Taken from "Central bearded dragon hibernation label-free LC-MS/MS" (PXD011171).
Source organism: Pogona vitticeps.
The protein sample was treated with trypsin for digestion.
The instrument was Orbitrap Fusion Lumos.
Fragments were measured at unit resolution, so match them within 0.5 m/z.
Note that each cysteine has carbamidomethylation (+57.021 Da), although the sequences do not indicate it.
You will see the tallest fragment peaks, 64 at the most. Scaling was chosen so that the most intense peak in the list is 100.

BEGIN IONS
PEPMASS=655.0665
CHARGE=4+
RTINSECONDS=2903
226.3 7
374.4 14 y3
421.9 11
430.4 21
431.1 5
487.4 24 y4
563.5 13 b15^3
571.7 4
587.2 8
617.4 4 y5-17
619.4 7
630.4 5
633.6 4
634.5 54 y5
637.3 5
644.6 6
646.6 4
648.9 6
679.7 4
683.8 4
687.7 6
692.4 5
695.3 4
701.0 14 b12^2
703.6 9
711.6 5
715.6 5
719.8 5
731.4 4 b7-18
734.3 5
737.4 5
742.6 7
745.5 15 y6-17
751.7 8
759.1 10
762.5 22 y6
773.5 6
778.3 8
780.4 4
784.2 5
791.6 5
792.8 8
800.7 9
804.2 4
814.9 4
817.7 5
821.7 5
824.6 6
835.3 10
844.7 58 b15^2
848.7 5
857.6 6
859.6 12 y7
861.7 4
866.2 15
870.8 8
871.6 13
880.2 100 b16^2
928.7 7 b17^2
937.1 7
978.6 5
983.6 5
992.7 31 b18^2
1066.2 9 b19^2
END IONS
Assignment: SSGEEMKHTYHLTADAPQFIQAR
ID confidence: 99%
PTMs: none
Elemental formula: C113H173N33O37S
Error: -0.8 ppm
Bond coverage: 7 of 22
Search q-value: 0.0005
Organism: Pogona vitticeps
Order not fixed by the main ion series: S1-L12, T13-D15, Q21-R23